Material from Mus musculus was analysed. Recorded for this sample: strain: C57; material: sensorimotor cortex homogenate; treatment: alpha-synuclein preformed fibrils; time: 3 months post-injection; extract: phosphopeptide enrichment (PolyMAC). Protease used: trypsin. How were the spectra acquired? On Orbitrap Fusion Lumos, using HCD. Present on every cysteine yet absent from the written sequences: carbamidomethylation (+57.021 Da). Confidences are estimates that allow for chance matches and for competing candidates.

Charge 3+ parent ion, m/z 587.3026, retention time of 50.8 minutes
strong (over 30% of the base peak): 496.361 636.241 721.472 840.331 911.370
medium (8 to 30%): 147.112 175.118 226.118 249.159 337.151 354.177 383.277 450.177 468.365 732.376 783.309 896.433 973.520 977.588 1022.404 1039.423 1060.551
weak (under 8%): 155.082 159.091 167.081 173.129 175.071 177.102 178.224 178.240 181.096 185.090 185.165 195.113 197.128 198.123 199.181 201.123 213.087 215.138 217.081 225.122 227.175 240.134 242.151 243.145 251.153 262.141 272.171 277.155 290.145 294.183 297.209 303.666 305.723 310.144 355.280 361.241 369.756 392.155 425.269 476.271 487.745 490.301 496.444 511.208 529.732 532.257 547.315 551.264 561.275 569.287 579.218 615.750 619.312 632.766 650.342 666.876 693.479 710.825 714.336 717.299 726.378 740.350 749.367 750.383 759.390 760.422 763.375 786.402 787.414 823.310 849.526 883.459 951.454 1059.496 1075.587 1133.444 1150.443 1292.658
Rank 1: RLLLPQQAGFGECDR (99%)
PTMs: only the fixed ones
Chemical formula: C75H122N24O23S
Theoretical neutral mass: 1758.8835 Da
Bonds covered: 12 of 14
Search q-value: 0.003
From protein: Endonuclease domain-containing 1 protein (Endod1, Q8C522)
Position in protein: 22-36
Taxon: Mus musculus
Neutral mass: 1758.886 Da
Cleavage: one end was not made by the enzyme
Peak annotations: y1 (175.118) | internal-PQ-CO (198.123) | internal-LL-CO (199.181) | y3-NH3^2+ (217.081) | internal-PQ (226.118) | internal-LL (227.175) | y2 (290.145) | b5^2+ (297.209) | internal-PQQ (354.177) | a3 (355.280) | b6^2+ (361.241) | b3 (383.277) | y6^2+ (392.155) | b7^2+ (425.269) | y3 (450.177) | a4 (468.365) | b4 (496.361) | y9-H2O^2+ (511.208) | y4 (579.218) | y11^2+ (632.766) | y5 (636.241) | a6 (693.479) | b6 (721.472) | y6 (783.309) | y7-NH3 (823.310) | y7 (840.331) | b7 (849.526) | y8 (911.370) | b9 (977.588) | y9-NH3 (1022.404) | y9 (1039.423) | y10-NH3 (1150.443)